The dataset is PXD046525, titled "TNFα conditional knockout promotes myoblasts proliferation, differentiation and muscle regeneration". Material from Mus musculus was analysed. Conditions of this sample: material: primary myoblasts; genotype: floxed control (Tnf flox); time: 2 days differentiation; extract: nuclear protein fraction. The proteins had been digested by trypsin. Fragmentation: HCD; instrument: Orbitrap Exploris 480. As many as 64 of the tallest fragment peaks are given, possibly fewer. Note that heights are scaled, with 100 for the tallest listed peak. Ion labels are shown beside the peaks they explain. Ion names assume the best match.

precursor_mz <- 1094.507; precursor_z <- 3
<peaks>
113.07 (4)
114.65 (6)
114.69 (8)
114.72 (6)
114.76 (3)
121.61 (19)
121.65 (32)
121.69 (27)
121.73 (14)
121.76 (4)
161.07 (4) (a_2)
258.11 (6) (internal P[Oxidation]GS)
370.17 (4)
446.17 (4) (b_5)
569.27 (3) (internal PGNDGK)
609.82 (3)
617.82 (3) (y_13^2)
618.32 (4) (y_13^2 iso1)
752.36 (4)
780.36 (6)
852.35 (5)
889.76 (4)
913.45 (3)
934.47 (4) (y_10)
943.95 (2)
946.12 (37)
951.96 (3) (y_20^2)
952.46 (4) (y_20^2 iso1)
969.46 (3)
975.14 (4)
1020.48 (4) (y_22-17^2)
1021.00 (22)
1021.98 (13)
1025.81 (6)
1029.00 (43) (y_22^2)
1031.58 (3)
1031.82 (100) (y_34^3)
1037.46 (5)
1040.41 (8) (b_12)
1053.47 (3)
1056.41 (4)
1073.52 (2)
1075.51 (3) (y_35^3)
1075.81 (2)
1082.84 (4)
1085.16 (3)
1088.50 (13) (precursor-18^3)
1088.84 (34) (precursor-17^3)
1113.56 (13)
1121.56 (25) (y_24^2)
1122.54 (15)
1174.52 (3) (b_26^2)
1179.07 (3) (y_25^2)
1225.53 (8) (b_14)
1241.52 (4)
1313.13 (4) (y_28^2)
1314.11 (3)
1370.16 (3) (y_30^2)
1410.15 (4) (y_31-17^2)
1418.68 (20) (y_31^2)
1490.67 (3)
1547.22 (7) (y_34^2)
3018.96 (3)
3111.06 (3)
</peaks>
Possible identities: {"GMP[Oxidation]GSPGGPGNDGKPGPP[Oxidation]GSQGESGRP[Oxidation]GPPGPSGPR": 0.25, "GMP[Oxidation]GSPGGPGNDGKP[Oxidation]GPPGSQGESGRP[Oxidation]GPPGPSGPR": 0.10}
The doubt is over which residue is modified.